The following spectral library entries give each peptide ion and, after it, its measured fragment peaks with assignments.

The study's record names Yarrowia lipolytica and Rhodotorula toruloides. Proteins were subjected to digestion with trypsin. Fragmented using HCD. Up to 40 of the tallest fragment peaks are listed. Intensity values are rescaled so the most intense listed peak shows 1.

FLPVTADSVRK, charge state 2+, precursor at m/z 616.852
120.080  0.047 <immonium F>
169.132  0.078 <int(PV-28)>
175.117  0.012
178.318  0.021
197.127  0.074 <int(PV)>
201.086  0.026
215.137  0.043
233.163  0.159 <a2>
243.133  0.011
261.158  0.067 <b2>
298.175  0.024 <int(PVT)>
388.715  0.025 <y7(2+)>
413.724  0.021
422.728  0.019
477.771  0.065 <y9-18(2+)>
484.240  0.015 <int(PVTAD)>
486.777  1.000 <y9(2+)>
489.314  0.029 <y4>
543.319  0.024 <y10(2+)>
546.288  0.023
604.343  0.027 <y5>
675.370  0.055
676.335  0.032
776.426  0.215 <y7>
788.417  0.023
789.419  0.044
844.451  0.015
875.494  0.053 <y8>
918.462  0.025
972.311  0.010
972.547  0.348 <y9>
988.492  0.020
989.495  0.062
990.482  0.011
Chance of being right: 0.99

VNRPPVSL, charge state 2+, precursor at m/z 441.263
110.070  0.047
120.080  0.039
129.101  0.040
130.085  0.052
132.101  0.379 <y1>
147.112  0.122
173.127  0.230
201.122  0.109 <y2-18>
211.628  0.037
214.118  0.049 <b2>
219.133  0.838 <y2>
220.141  0.085
267.115  0.075
268.668  0.289
278.153  0.053
282.665  0.149 <b5(2+)>
318.202  0.245 <y3>
332.198  0.060 <b6(2+)>
342.222  0.038 <a3>
366.709  0.037 <b7-18(2+)>
367.202  0.044 <b7-17(2+)>
370.219  0.309 <b3>
375.716  0.115 <b7(2+)>
396.198  0.083
467.271  0.054 <b4>
512.307  0.187 <y5>
536.331  0.038 <a5>
564.324  0.078 <b5>
633.349  0.047
635.398  0.654 <a6>
646.367  0.065 <b6-17>
651.360  0.060
663.393  1.000 <b6>
668.408  0.213 <y6>
722.431  0.090 <a7>
732.415  0.166 <b7-18>
750.424  0.361 <b7>
764.438  0.047 <y7-18>
782.451  0.409 <y7>
793.431  0.040
Chance of being right: 0.99